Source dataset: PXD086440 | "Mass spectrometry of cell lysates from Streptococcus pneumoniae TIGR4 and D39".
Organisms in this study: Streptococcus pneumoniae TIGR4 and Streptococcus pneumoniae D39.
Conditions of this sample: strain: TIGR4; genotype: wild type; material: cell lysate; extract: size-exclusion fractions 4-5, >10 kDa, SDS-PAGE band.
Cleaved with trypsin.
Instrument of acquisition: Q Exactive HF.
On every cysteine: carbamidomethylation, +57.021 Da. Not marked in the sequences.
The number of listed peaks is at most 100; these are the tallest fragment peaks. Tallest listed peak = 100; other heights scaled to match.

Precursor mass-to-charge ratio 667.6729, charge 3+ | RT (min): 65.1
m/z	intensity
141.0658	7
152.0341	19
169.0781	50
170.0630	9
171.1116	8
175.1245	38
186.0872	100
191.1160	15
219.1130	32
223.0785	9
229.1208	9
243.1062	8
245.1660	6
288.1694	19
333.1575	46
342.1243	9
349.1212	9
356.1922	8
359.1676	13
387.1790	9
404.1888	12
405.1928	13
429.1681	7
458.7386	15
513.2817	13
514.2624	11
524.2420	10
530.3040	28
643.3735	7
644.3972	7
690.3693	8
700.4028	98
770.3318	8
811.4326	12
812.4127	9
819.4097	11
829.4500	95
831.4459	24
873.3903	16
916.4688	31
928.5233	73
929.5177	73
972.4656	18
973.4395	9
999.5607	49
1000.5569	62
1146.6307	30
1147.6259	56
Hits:
* KNEEVESGVLPEDSILDK (confidence 0.90)
Mods: none
Theoretical neutral mass: 1999.9950 Da
Precursor mass error: +0.9 ppm
Matched intensity: 10%
Bond coverage: 6 of 17
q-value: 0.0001
Source protein: Mid-cell-anchored protein Z (mapZ, A0A0H2UNG3)
Location: 34-51
Measured neutral mass: 1999.997 Da
Ion assignments: 288.1694 is y5^2; 690.3693 is y6 +D; 819.4097 is y7 +E; 916.4688 is y8 +P; 458.7386 is y8^2; 873.3903 is b8; 972.4656 is b9 +V
Apparently also in the isolation window: GQFAVEGINQLR/2 at m/z 666.36, with 186.0872 is b2; 333.1575 is b3; 530.3040 is y4; 829.4500 is y7; 928.5233 is y8; 999.5607 is y9; 1146.6307 is y10